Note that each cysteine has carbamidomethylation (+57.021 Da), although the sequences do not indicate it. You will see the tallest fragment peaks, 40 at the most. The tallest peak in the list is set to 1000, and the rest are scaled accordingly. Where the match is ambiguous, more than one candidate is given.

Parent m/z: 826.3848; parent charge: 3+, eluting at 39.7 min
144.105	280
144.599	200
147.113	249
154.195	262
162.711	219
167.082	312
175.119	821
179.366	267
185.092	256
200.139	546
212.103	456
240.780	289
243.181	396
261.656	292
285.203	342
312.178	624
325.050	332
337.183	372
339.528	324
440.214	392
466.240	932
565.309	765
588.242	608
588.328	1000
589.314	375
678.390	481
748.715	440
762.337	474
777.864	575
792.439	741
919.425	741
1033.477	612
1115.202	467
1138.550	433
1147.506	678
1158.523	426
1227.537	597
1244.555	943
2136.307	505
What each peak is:
| m/z | ion |
|---|---|
| 175.119 | y1 +R |
| 312.178 | y2 +H |
| 588.328 | y4 +YI |
| 919.425 | y7 +SED |
| 1033.477 | y8 +N |
| 1147.506 | y9 +N |
| 1244.555 | y10 +P |
| 466.240 | b4 |
| 565.309 | b5 +V |
| 678.390 | b6 +L |
| 792.439 | b7 +N |
| 1227.537 | y10-NH3 |
| 200.139 | a2 |
| 212.103 | internal PN |
Plausible peptides: {"NITHVLNYDYPNNSEDYIHR": "firm"}
Modified residues: none; Chemical formula: C109H157N31O36; Mass error: -3.3 ppm; Share of listed intensity explained: 52%; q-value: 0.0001; Protein match: RNA helicase (MMYC01_203321, A0A175W852); Organism: Madurella mycetomatis; Precursor neutral mass: 2476.133 Da; Order not shown by the fragments: N1-H4, Y8-Y10, S14-D16, Y17-I18

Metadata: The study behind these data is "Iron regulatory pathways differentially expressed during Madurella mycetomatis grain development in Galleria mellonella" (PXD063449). The material is from Madurella mycetomatis. Experimental condition: strain: MM55; material: mycelia; treatment: iron limitation; time: 7 days; medium: iron-deplete yeast nitrogen base with glucose and glutamine, pH 6.5; extract: SDS lysate, FASP tryptic digest. Digest: trypsin. Fragmentation was carried out by HCD, with Q Exactive as the instrument.